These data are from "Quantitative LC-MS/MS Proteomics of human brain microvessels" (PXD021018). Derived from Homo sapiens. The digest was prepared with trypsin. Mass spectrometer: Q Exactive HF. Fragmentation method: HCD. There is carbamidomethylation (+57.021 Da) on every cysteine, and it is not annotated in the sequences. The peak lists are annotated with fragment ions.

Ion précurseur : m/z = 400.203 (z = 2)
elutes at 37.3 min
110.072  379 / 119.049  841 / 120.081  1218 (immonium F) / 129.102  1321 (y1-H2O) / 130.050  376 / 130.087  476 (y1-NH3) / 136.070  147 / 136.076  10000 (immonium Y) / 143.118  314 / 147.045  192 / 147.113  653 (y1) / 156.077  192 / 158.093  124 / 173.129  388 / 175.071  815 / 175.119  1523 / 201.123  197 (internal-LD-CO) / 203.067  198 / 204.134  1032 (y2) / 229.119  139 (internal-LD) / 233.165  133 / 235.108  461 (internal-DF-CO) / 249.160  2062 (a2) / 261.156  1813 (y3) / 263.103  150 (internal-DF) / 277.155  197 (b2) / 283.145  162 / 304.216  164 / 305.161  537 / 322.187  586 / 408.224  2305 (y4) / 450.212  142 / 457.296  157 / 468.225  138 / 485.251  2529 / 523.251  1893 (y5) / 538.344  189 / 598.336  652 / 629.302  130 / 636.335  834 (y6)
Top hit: YLDFGGK
Probability: 98%
Other candidates: nothing close
Modified residues: none; Calculated mass: 798.3912 Da; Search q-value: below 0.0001; Peptide ends: one end was not made by the enzyme; Stretches of unproven order: none